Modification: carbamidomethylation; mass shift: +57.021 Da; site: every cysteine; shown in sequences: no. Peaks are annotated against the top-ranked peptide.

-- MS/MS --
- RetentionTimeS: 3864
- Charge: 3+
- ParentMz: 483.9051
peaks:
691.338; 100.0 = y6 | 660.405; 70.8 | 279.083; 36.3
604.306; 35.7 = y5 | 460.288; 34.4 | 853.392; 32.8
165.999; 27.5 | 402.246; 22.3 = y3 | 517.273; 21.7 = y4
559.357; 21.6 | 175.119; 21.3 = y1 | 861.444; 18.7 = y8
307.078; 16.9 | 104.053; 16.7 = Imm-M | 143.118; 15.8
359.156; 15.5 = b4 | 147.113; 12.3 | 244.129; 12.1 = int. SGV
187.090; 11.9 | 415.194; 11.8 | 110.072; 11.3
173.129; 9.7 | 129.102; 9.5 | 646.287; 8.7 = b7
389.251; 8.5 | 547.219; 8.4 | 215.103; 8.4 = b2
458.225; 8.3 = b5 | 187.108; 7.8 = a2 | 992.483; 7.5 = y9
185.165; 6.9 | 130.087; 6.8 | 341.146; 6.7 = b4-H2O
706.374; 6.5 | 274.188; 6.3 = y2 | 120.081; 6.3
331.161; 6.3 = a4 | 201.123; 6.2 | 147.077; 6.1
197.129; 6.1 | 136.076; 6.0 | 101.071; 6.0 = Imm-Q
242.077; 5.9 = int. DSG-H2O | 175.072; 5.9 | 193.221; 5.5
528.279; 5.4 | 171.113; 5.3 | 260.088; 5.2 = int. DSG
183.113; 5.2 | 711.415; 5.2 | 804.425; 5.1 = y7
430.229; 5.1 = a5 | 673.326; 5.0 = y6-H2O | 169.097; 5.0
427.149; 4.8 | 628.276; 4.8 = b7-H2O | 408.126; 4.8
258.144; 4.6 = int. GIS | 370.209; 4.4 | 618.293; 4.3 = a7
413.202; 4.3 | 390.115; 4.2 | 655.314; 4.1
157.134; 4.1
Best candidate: VDSGVMGISSDQVR (99%)
Modified residues: none | Molecular formula: C58H100N18O23S | From protein: Protein LEG1 homolog (LEG1, Q6P5S2) | Residues: 144-157 | Precursor neutral mass: 1448.693 Da | Order not fixed by the main ion series: V1-D2, S3-G4

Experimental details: The sample was sourced from Homo sapiens. Conditions of this sample: material: saliva; clinical group: healthy; fraction: 1. Ion dissociation was performed by HCD.